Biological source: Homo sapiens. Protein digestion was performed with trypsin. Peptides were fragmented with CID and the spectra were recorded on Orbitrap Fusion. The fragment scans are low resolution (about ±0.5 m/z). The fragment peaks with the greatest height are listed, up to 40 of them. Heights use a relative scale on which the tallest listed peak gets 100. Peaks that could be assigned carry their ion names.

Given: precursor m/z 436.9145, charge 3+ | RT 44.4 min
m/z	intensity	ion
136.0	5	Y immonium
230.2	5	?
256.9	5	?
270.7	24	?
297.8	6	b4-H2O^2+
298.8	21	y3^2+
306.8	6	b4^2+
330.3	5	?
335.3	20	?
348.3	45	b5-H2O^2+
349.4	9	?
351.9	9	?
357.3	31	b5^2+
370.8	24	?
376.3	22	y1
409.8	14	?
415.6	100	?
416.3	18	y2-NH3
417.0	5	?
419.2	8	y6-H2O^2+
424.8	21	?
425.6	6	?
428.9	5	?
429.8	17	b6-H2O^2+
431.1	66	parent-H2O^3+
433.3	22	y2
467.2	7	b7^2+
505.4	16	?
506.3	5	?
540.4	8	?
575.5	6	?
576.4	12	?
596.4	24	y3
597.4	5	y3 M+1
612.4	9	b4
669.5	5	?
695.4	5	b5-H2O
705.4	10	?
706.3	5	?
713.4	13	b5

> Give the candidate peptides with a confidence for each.
[+229.1629]-HSSATYGK[+229.1629]
Probability: 98%
Could also be: none

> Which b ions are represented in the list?
b4, b5 and b7.

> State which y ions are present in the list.
y1, y2 and y3.

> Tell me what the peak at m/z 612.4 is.
You are looking at b4 at m/z 612.4, which corresponds to the first 4 residues (HSSA), charge 1+.